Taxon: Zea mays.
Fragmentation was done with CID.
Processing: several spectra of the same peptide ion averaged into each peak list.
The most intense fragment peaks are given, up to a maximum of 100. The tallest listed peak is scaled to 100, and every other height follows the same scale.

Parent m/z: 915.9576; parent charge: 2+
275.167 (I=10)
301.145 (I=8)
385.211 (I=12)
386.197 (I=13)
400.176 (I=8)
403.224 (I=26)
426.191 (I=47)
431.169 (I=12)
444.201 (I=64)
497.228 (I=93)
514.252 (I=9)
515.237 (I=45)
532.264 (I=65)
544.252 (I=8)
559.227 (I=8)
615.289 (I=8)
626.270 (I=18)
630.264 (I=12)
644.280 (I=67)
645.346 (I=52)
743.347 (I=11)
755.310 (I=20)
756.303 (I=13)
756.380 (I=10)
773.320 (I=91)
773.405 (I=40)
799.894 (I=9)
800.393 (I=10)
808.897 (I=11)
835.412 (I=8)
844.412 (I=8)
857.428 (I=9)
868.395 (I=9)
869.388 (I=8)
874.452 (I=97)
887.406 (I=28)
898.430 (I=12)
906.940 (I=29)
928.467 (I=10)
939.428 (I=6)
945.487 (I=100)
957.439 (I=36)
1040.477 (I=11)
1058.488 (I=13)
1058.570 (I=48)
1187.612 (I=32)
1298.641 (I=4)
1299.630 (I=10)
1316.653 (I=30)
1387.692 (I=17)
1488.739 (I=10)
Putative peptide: [+42.0106]-TAQTAEELATQIEQQK
How sure: 0.99
Modifications: acetylation on the N-terminus
Calculated monoisotopic mass: 1829.9007 Da
Share of listed intensity explained: 93%
Peak assignments: 275.17 y2, 301.15 int. AQT, 385.21 y3-18, 386.20 y3-17, 403.22 y3, 426.19 b4-18, 431.17 int. TAEE, 444.20 b4, 497.23 b5-18, 514.25 y4-18, 515.24 b5, 532.26 y4, 626.27 b6-18, 644.28 b6, 645.35 y5, 755.31 b7-18, 756.30 b7-18 isotope, 756.38 y6-17, 773.32 b7, 773.41 y6, 799.89 y14-18^2, 800.39 y14-17^2, 808.90 y14^2, 835.41 y15-18^2, 844.41 y15^2, 857.43 y7-17, 868.40 b8-18, 869.39 b8-18 isotope, 874.45 y7, 906.94 p-18^2, 928.47 y8-17, 939.43 b9-18, 945.49 y8, 957.44 b9, 1040.48 b10-18, 1058.49 b10, 1058.57 y9, 1187.61 y10, 1298.64 y11-18, 1299.63 b12, 1316.65 y11, 1387.69 y12, 1488.74 y13